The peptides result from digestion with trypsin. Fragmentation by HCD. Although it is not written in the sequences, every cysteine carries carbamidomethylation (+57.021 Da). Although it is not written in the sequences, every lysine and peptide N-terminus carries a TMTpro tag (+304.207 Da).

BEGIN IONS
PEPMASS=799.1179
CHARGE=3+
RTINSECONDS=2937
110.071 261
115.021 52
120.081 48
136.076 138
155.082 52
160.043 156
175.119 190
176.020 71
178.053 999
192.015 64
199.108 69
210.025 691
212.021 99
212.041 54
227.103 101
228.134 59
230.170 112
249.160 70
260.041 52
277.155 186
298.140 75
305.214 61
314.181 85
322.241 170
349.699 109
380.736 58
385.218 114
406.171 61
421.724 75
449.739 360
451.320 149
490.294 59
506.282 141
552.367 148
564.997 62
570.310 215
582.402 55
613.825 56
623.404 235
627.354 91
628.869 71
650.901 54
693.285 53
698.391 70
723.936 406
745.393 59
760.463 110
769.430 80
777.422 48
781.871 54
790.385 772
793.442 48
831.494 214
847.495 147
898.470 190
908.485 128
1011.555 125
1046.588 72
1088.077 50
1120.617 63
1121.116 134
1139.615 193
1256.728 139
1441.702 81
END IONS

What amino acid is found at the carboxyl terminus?
K = lysine.

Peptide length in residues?
17 residues.

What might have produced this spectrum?
1) GQHAAEIQPLAQSHATK (confidence 99%)

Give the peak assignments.
110.071 (imm H), 305.214 (tag ion), 314.181 (b3^2+), 349.699 (b4^2+), 380.736 (y4^2+), 385.218 (b5^2+), 449.739 (b6^2+), 451.320 (y1), 490.294 (b2), 506.282 (b7^2+), 552.367 (y2), 570.310 (b8^2+), 623.404 (y3), 627.354 (b3), 628.869 (y9^2+), 698.391 (b4), 760.463 (y4), 769.430 (b5), 793.442 (p-NH3^3+), 847.495 (y5), 898.470 (b6), 1011.555 (b7), 1046.588 (y7), 1139.615 (b8), 1256.728 (y9)